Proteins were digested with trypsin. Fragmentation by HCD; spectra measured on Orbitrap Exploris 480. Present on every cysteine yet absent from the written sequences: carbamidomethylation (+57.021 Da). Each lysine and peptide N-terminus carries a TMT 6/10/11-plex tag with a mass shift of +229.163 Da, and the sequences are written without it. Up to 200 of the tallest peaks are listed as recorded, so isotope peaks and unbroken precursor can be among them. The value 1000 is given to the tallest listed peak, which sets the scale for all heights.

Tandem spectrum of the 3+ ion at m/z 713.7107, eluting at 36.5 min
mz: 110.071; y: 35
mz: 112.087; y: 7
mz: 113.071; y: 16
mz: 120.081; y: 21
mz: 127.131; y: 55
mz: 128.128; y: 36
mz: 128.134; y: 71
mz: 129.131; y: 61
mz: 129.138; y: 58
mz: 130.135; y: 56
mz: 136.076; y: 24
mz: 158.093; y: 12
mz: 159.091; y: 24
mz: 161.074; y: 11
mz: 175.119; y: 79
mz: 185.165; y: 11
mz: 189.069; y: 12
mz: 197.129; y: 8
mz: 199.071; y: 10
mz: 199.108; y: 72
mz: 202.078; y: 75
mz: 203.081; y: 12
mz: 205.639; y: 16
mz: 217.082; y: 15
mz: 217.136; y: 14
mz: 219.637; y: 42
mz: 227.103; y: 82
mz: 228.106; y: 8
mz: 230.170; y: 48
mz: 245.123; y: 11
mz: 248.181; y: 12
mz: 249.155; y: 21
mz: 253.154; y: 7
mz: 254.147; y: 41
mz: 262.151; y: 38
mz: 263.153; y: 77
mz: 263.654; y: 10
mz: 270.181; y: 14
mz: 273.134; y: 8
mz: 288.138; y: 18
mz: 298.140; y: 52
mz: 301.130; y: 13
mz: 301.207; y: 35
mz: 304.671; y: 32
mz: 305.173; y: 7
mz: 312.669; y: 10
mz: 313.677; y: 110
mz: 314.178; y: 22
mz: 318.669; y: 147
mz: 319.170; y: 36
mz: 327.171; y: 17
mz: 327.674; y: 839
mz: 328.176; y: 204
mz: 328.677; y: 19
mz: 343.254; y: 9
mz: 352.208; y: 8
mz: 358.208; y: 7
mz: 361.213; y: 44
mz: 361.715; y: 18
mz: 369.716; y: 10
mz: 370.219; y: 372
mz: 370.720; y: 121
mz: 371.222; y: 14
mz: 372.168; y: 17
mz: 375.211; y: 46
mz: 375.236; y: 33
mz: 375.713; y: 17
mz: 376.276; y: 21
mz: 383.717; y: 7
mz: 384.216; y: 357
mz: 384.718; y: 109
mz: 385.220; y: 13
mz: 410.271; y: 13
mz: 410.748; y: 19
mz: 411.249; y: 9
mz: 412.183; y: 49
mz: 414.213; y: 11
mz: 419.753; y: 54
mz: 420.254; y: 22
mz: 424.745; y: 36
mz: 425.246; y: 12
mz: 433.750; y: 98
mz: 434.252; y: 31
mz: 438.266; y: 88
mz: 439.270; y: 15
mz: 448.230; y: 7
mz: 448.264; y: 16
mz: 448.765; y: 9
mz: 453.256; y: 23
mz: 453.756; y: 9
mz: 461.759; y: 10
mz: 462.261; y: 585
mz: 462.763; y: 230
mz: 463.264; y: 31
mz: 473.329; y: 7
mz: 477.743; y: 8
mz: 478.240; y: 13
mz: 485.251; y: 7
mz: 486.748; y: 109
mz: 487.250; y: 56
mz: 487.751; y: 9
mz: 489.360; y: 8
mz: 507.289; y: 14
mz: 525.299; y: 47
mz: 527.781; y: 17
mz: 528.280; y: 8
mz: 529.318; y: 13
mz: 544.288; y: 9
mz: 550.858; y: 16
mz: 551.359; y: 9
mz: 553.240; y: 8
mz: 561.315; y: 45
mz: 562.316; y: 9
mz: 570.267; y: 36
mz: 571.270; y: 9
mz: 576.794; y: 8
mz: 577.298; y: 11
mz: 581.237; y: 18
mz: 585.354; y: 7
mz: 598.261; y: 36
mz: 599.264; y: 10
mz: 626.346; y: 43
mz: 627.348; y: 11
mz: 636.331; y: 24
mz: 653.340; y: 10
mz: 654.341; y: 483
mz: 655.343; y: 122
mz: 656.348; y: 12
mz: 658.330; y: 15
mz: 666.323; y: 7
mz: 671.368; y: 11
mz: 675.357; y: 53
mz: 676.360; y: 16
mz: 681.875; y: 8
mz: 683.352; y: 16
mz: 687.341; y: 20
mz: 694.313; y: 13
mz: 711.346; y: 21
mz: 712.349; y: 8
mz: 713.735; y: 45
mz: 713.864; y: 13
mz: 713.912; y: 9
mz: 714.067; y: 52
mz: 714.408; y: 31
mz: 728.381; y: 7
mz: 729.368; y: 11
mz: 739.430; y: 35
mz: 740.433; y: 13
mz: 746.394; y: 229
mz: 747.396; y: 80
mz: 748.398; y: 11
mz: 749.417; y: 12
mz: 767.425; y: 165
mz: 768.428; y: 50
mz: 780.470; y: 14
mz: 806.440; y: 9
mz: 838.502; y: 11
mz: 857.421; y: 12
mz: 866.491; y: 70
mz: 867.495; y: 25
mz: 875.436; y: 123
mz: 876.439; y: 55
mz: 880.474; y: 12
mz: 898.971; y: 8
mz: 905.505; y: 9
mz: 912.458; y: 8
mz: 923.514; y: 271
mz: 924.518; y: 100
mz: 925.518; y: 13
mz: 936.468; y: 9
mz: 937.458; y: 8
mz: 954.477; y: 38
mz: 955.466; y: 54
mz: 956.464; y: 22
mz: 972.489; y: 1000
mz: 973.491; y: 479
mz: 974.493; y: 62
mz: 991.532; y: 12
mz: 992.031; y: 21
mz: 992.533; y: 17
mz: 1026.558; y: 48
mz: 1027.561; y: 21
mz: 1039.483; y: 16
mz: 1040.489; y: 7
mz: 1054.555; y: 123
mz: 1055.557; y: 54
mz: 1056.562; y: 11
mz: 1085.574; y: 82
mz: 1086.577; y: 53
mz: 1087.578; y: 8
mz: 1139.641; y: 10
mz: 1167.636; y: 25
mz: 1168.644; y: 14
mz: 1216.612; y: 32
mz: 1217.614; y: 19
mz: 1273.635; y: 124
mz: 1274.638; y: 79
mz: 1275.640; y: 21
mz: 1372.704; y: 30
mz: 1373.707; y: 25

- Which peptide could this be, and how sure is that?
  AHSEIVGMLPEANWISR (very high, 99%)

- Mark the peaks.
  110.071 = Imm-H, 112.087 = Imm-R-17, 127.131 = reporter, 128.128 = reporter, 128.134 = reporter, 129.131 = reporter, 129.138 = reporter, 130.135 = reporter, 158.093 = y1-17, 159.091 = Imm-W, 161.074 = int GM-28, 175.119 = y1, 189.069 = int GM, 199.071 = int SE-18, 199.108 = int PE-28, 217.082 = int SE, 219.637 = b2^2+, 227.103 = int PE, 228.106 = int PE 13C, 230.170 = intact tag, 245.123 = y2-17, 254.147 = b3-18^2+, 262.151 = y2, 263.153 = b3^2+, 263.654 = b3^2+ 13C, 270.181 = int IVG, 273.134 = int NW-28, 288.138 = int VGM, 298.140 = int PEA, 301.130 = int NW, 301.207 = b1, 318.669 = b4-18^2+, 319.170 = b4-18^2+ 13C, 327.674 = b4^2+, 328.176 = b4^2+ 13C, 328.677 = b4^2+ 13C2, 358.208 = y3-17, 372.168 = int ANW, 375.211 = b5-18^2+, 375.236 = y3, 375.713 = b5-18^2+ 13C, 384.216 = b5^2+, 384.718 = b5^2+ 13C, 385.220 = b5^2+ 13C2, 410.271 = a2, 412.183 = int PEAN, 414.213 = int NWI, 424.745 = b6-18^2+, 425.246 = b6-18^2+ 13C, 433.750 = b6^2+, 434.252 = b6^2+ 13C, 438.266 = b2, 439.270 = b2 13C, 453.256 = b7-18^2+, 453.756 = b7-18^2+ 13C, 462.261 = b7^2+, 462.763 = b7^2+ 13C, 463.264 = b7^2+ 13C2, 477.743 = y8-18^2+, 478.240 = y8-17^2+, 485.251 = int ANWI, 486.748 = y8^2+, 487.250 = y8^2+ 13C, 487.751 = y8^2+ 13C2, 507.289 = b3-18, 525.299 = b3, 527.781 = b8^2+, 528.280 = b8^2+ 13C, 544.288 = y4-17, 561.315 = y4, 562.316 = y4 13C, 598.261 = int PEANW, 599.264 = int PEANW 13C, 626.346 = a4, 627.348 = a4 13C, 636.331 = b4-18, 654.341 = b4, 655.343 = b4 13C, 656.348 = b4 13C2, 658.330 = y5-17, 675.357 = y5, 676.360 = y5 13C, 711.346 = int PEANWI, 712.349 = int PEANWI 13C, 728.381 = y6-18, 729.368 = y6-17, 739.430 = a5, 740.433 = a5 13C, 746.394 = y6, 747.396 = y6 13C, 748.398 = y6 13C2, 749.417 = b5-18, 767.425 = b5, 768.428 = b5 13C, 838.502 = a6, 857.421 = y7-18, 866.491 = b6, 867.495 = b6 13C, 875.436 = y7, 876.439 = y7 13C, 905.505 = b7-18, 923.514 = b7, 924.518 = b7 13C, 925.518 = b7 13C2, 954.477 = y8-18, 955.466 = y8-17, 956.464 = y8-17 13C, 972.489 = y8, 973.491 = y8 13C, 974.493 = y8 13C2, 1026.558 = a8, 1027.561 = a8 13C, 1054.555 = b8, 1055.557 = b8 13C, 1056.562 = b8 13C2, 1085.574 = y9, 1086.577 = y9 13C, 1087.578 = y9 13C2, 1139.641 = a9, 1167.636 = b9, 1168.644 = b9 13C, 1216.612 = y10, 1217.614 = y10 13C, 1273.635 = y11, 1274.638 = y11 13C, 1275.640 = y11 13C2, 1372.704 = y12, 1373.707 = y12 13C

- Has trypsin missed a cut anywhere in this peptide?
  Zero.